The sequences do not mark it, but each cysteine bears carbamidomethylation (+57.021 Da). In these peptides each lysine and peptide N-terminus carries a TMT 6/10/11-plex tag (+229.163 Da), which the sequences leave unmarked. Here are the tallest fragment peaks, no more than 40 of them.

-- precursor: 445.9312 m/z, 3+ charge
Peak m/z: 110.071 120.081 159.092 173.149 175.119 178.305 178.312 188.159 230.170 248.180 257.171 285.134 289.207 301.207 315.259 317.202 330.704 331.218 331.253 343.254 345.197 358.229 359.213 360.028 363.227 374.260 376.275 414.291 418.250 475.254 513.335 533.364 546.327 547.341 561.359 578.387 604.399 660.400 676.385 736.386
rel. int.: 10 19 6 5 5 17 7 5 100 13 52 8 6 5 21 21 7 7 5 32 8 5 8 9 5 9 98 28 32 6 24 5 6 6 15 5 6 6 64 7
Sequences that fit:
- IAFDFHK: near certain
PTMs: only the fixed ones
Elemental formula: C59[13C]8H100N12[15N]2O14
Error: -2.6 ppm
Bond coverage: 6 of 6
Protein match: Phosphatidylinositol-3-phosphatase SAC1 (Sacm1l, Q9EP69)
Protein positions: 336-342
Precursor neutral mass: 1334.772 Da
Specificity: one end was not made by the enzyme
Order taken from the database: none
Fragment assignments:
110.071,H immonium
120.081,F immonium
230.170,cleaved tag
257.171,y2^2
285.134,int(FH)
315.259,a1
330.704,y3^2
343.254,b1
376.275,y1
414.291,b2
513.335,y2
533.364,a3
561.359,b3
660.400,y3
676.385,b4

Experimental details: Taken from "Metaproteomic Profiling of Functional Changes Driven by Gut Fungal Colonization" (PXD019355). The sample was obtained from Mus musculus. The sample: material: jejunal tissue. The protease used was trypsin. MS/MS on Orbitrap Fusion Lumos, fragmentation by HCD.